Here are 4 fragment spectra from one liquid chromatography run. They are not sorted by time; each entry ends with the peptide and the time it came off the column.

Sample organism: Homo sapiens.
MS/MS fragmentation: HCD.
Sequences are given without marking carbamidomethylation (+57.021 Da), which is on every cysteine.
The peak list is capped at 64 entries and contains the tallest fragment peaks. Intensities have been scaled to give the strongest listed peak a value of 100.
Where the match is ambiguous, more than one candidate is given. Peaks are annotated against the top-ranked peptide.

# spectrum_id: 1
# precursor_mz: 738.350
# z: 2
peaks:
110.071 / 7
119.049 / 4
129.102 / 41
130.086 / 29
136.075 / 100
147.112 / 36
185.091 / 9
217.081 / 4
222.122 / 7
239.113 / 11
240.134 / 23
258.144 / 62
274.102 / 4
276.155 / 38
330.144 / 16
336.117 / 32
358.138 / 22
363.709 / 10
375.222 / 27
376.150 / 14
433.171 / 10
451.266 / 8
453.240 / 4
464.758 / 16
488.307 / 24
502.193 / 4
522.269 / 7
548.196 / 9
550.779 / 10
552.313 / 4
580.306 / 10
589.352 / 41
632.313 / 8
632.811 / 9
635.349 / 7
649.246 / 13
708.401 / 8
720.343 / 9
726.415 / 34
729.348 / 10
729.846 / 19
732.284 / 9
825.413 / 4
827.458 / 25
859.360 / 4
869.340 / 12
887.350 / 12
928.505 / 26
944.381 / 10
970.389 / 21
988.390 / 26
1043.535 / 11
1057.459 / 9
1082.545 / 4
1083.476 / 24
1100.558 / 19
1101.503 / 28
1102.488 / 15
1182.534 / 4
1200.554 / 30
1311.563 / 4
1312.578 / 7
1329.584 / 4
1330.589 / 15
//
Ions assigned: 147.11 -> y1 | 276.16 -> y2 | 375.22 -> y3 | 488.31 -> y4 | 589.35 -> y5 | 726.42 -> y6 | 363.71 -> y6²⁺ | 827.46 -> y7 | 928.51 -> y8 | 464.76 -> y8²⁺ | 1043.54 -> y9 | 522.27 -> y9²⁺ | 1100.56 -> y10 | 550.78 -> y10²⁺ | 632.31 -> y11²⁺ | 376.15 -> b3 | 433.17 -> b4 | 548.20 -> b5 | 649.25 -> b6 | 887.35 -> b8 | 988.39 -> b9 | 1200.55 -> b11 | 1329.58 -> b12 | 129.10 -> y1-H2O | 130.09 -> y1-NH3 | 258.14 -> y2-H2O | 708.40 -> y6-H2O | 1082.55 -> y10-H2O | 358.14 -> b3-H2O | 732.28 -> b7-H2O | 869.34 -> b8-H2O | 970.39 -> b9-H2O | 1083.48 -> b10-H2O | 1182.53 -> b11-H2O | 1311.56 -> b12-H2O | 1312.58 -> b12-NH3 | 185.09 -> a2 | 859.36 -> a8 | 729.35 -> precursor-H2O²⁺ | 729.85 -> precursor-NH3²⁺ | 217.08 -> internal DT | 239.11 -> internal TH | 274.10 -> internal GDT | 336.12 -> internal YGD | 451.27 -> internal HTLV | 110.07 -> immonium H | 136.08 -> immonium Y | 632.81 -> y11²⁺+i
Possible peptides:
- (-17.03)-QTYGDTTHTLVEK - 99%
RT (min): 30.6

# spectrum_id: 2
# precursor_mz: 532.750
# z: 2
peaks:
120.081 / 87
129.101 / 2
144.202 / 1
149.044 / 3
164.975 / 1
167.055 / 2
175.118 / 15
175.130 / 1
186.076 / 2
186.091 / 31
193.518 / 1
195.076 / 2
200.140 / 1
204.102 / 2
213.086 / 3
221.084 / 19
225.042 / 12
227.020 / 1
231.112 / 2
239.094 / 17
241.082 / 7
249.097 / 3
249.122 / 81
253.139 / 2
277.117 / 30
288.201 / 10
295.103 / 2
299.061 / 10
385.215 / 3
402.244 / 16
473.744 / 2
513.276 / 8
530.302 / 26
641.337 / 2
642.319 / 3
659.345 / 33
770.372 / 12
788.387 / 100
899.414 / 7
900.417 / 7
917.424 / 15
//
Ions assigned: 175.12 -> y1 | 288.20 -> y2 | 402.24 -> y3 | 530.30 -> y4 | 659.35 -> y5 | 788.39 -> y6 | 917.42 -> y7 | 277.12 -> b2 | 385.22 -> y3-NH3 | 513.28 -> y4-NH3 | 641.34 -> y5-H2O | 642.32 -> y5-NH3 | 770.37 -> y6-H2O | 899.41 -> y7-H2O | 249.12 -> a2 | 120.08 -> immonium F | 900.42 -> y7-H2O+i
Possible peptides:
- FEEEQNLR - 99%
RT (min): 27.1

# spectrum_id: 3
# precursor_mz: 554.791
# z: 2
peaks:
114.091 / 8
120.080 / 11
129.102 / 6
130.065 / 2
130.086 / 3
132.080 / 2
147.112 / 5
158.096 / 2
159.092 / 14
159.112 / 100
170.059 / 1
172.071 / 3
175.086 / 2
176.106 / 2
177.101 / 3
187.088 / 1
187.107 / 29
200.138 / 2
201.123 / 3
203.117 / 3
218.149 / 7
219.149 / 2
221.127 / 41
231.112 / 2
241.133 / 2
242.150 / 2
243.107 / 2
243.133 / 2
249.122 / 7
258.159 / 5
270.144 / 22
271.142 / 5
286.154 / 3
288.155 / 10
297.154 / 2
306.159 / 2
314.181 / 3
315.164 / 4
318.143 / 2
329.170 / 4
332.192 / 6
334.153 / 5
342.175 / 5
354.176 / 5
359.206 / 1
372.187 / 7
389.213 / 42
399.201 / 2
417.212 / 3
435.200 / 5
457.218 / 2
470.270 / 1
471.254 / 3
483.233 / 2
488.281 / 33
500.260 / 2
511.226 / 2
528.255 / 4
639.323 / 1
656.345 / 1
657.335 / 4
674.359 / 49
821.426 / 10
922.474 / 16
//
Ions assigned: 147.11 -> y1 | 218.15 -> y2 | 332.19 -> y3 | 389.21 -> y4 | 488.28 -> y5 | 674.36 -> y6 | 821.43 -> y7 | 922.47 -> y8 | 187.11 -> b2 | 288.16 -> b3 | 129.10 -> y1-H2O | 130.09 -> y1-NH3 | 200.14 -> y2-H2O | 201.12 -> y2-NH3 | 314.18 -> y3-H2O | 315.16 -> y3-NH3 | 372.19 -> y4-NH3 | 471.25 -> y5-NH3 | 657.34 -> y6-NH3 | 329.17 -> y6-NH3²⁺ | 270.14 -> b3-H2O | 417.21 -> b4-H2O | 159.11 -> a2 | 172.07 -> internal GN | 221.13 -> internal TF-CO | 231.11 -> internal TF-H2O | 243.11 -> internal GNA | 249.12 -> internal TF | 258.16 -> internal WV-CO | 286.15 -> internal WV | 306.16 -> internal FW-CO | 334.15 -> internal FW | 342.18 -> internal VGNA | 435.20 -> internal TFW | 457.22 -> internal WVGN | 120.08 -> immonium F | 159.09 -> immonium W
Possible peptides:
- SVTFWVGNAK - 99%
RT (min): 37.7

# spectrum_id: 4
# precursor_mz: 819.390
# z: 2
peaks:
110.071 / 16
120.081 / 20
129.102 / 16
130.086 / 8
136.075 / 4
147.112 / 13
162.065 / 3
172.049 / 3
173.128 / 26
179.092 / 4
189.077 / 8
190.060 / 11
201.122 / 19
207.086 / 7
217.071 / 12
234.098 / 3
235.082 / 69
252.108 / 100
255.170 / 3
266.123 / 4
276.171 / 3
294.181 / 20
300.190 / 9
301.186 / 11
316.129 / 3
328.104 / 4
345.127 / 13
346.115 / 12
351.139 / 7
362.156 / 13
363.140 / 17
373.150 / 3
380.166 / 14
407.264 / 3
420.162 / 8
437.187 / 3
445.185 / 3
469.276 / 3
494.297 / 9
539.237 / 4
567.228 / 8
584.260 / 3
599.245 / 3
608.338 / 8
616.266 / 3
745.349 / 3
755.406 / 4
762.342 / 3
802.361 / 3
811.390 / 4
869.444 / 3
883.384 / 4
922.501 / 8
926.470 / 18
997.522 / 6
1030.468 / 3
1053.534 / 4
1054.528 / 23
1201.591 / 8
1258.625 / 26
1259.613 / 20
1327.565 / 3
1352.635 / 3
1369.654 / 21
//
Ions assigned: 147.11 -> y1 | 294.18 -> y2 | 407.26 -> y3 | 494.30 -> y4 | 608.34 -> y5 | 755.41 -> y6 | 869.44 -> y7 | 926.47 -> y8 | 997.52 -> y9 | 1054.53 -> y10 | 1201.59 -> y11 | 1258.63 -> y12 | 252.11 -> b2 | 380.17 -> b3 | 437.19 -> b4 | 584.26 -> b5 | 883.38 -> b9 | 1030.47 -> b10 | 616.27 -> b12²⁺ | 129.10 -> y1-H2O | 130.09 -> y1-NH3 | 276.17 -> y2-H2O | 1369.65 -> y13-NH3 | 234.10 -> b2-H2O | 235.08 -> b2-NH3 | 362.16 -> b3-H2O | 363.14 -> b3-NH3 | 420.16 -> b4-NH3 | 567.23 -> b5-NH3 | 1327.57 -> b13-NH3 | 173.13 -> internal SL-CO | 201.12 -> internal SL | 266.12 -> internal HQ | 110.07 -> immonium H | 120.08 -> immonium F
Possible peptides:
- NHQGFGAGNFNSLFK - 99%
RT (min): 41.7